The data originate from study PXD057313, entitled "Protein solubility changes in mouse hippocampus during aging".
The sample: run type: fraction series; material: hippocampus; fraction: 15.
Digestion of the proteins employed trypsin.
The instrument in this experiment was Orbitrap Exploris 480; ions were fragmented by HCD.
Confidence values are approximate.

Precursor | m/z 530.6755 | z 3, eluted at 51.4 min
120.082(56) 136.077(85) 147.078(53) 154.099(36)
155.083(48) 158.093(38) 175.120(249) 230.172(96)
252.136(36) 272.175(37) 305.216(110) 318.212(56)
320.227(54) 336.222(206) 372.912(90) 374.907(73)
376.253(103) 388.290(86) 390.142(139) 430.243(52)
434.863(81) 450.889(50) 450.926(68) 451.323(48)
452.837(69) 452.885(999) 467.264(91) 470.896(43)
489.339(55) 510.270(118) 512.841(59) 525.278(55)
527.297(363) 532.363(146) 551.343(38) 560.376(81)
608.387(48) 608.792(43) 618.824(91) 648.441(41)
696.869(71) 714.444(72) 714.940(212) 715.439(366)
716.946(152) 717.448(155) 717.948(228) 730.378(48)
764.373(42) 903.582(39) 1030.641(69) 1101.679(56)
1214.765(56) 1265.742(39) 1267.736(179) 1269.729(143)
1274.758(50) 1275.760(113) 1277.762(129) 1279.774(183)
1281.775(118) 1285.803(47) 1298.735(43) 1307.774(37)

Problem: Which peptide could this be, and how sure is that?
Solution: (tmtpro)-ALAAK(tmtpro)PPTGR - firm, 99%

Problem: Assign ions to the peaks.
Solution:
- 527.297: y5
- 175.120: y1
- 532.363: b5^2+
- 510.270: y5-NH3
- 305.216: intact tag
- 376.253: b1
- 560.376: b3
- 1030.641: y7
- 1101.679: y8
- 1214.765: y9
- 489.339: b2
- 430.243: y4
- 158.093: y1-NH3
- 551.343: y8^2+